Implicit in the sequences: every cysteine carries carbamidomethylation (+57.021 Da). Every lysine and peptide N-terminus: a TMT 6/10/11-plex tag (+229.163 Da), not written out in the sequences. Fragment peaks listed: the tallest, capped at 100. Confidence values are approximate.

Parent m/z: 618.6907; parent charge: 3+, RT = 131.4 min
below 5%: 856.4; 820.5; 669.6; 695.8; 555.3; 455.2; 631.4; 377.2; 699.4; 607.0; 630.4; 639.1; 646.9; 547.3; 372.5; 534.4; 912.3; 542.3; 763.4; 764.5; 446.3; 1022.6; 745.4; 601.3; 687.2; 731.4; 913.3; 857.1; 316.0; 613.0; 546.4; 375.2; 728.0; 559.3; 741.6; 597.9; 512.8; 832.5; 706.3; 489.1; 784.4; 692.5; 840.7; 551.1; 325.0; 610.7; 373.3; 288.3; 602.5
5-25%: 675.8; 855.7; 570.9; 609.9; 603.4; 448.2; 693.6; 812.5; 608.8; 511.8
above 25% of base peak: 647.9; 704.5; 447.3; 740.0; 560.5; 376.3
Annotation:
m/z 376.3: y1 +K
m/z 447.3: y2 +A
m/z 560.5: y3 +L
m/z 631.4: y4 +A
m/z 745.4: y5 +N
m/z 832.5: y6 +S
m/z 812.5: b5
m/z 455.2: b6^2+ +P
m/z 1022.6: b7 +L
m/z 511.8: b7^2+
m/z 555.3: b8^2+ +S
m/z 647.9: b10^2+ +NA
m/z 704.5: b11^2+ +L
m/z 542.3: y3-H2O
m/z 448.2: y2 isotope
Best candidate: FFSSNPLSNALAK, 99%
Molecular formula: C80[13C]8H138N18[15N]2O23; Theoretical neutral mass: 1853.0453 Da; Mass error: +2.7 ppm; Bonds covered: 8 of 12; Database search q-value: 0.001; Source protein: Outer membrane protein (PAPYR_5865, A0ABQ8UGU1); Position in protein: 3587-3599; Taxon: Paratrimastix pyriformis; Residues whose order the peaks leave open: F1-N5

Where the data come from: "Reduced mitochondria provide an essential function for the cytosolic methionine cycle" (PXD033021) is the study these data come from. The sample under study is from Paratrimastix pyriformis. Differential centrifugation fractions (9 pellets plus cytosol); SP3 trypsin digestion; TMT10plex labelling; pooled and high-pH reversed-phase fractionated into 8 fractions; nanoLC on 50 cm EASY-Spray column, Orbitrap Fusion SPS-MS3. The sample: material: cells; tmt channels: differential centrifugation subcellular fractions (LOPIT). The digest was prepared with trypsin. Fragmentation by CID; spectra measured on Orbitrap Fusion. Fragment tolerance: 0.5 m/z.